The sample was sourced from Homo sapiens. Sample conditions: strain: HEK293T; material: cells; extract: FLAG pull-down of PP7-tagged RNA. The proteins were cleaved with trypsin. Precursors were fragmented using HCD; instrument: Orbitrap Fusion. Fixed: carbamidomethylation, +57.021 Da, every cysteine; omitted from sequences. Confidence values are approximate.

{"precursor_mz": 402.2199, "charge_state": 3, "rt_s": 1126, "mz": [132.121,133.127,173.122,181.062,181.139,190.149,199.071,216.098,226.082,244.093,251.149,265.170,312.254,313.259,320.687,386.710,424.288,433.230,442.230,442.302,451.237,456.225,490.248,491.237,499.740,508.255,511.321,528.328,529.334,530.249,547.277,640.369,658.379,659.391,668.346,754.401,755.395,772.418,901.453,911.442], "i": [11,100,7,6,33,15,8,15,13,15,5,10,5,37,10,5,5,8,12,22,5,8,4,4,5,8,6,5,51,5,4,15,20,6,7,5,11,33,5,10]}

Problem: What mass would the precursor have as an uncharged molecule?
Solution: With 1.00728 as the proton mass, (m/z − 1.00728) × 3 = 1203.638 Da.

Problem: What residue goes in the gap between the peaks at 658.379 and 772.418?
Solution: Observed 114.039, residue mass 114.043, matched to asparagine (N).

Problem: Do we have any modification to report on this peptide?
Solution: Yes, report a SILAC label on K2, a SILAC label on K9 and a heavy SILAC label on R10.

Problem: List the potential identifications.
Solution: GK[Label:2H(4)]NENESEK[Label:2H(4)]R[Label:13C(6)] [99%]

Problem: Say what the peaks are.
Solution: 181.139 [y1]; 313.259 [y2]; 442.302 [y3]; 529.334 [y4]; 265.170 [y4^2]; 658.379 [y5]; 772.418 [y6]; 386.710 [y6^2]; 901.453 [y7]; 451.237 [y7^2]; 508.255 [y8^2]; 190.149 [b2]; 433.230 [b4]; 547.277 [b5]; 424.288 [y3-18]; 511.321 [y4-18]; 640.369 [y5-18]; 320.687 [y5-18^2]; 754.401 [y6-18]; 755.395 [y6-17]; 442.230 [y7-18^2]; 499.740 [y8-17^2]; 173.122 [b2-17]; 530.249 [b5-17]; 216.098 [int NE-28]; 226.082 [int NE-18]; 244.093 [int NE]

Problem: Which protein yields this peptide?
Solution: Eukaryotic translation initiation factor 1A, Y-chromosomal (EIF1AY, O14602), residues 15 to 24; the same sequence is also encoded elsewhere (other genes: 1).

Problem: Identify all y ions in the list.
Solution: y1, y2, y3, y4, y5, y6, y7 and y8.